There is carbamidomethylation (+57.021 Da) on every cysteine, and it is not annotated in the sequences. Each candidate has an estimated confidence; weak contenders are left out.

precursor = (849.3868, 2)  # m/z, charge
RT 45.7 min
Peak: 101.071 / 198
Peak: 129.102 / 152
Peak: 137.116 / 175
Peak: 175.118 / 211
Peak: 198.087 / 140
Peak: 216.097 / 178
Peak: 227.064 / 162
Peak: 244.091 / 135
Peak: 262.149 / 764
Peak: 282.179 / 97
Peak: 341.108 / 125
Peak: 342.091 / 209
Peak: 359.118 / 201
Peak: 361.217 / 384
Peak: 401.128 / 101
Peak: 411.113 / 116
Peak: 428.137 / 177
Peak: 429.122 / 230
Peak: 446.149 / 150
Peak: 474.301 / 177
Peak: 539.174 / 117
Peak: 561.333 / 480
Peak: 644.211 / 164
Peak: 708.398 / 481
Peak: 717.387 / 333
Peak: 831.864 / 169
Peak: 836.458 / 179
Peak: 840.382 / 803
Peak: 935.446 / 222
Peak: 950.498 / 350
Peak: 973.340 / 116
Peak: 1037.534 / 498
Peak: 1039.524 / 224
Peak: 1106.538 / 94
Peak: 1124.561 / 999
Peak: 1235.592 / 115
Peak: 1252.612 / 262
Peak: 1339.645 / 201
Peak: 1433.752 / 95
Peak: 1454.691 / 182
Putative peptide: QDDSQSSNQFSLVSR, 0.99
Elemental formula: C68H108N22O29
Calculated monoisotopic mass: 1696.7653 Da
Explained intensity: 80%
Bond coverage: 13 of 14
Species: Homo sapiens
Observed mass: 1696.759 Da
Residues whose order the peaks leave open: Q1-D2
Annotation: 1124.561 y10+; 840.382 p-H2O++; 262.149 y2+; 1037.534 y9+; 708.398 y6+; 561.333 y5+; 361.217 y3+; 950.498 y8+; 1252.612 y11+; 429.122 b4-NH3+; 175.118 y1+; 342.091 b3-NH3+; 1339.645 y12+; 359.118 b3+; 101.071 a1+; 1454.691 y13+; 836.458 y7+; 216.097 a2+; 428.137 b4-H2O+; 474.301 y4+; 644.211 b6-NH3+; 227.064 b2-NH3+; 446.149 b4+; 244.091 b2+; 341.108 b3-H2O+; 973.340 b9-NH3+; 1235.592 y11-NH3+

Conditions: This one is from Homo sapiens. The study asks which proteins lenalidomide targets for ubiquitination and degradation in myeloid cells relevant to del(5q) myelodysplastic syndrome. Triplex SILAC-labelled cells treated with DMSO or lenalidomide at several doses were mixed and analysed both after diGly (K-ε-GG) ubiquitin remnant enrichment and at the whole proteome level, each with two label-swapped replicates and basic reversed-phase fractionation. Conditions of this sample: extract: whole proteome; method: triplex SILAC (light/medium/heavy), basic reversed-phase fractionation, Q Exactive; silac mix: light lenalidomide 1 uM, medium lenalidomide 10 uM, heavy DMSO; fraction: 19. Cleaved with trypsin. Tandem mass spectra were obtained by HCD.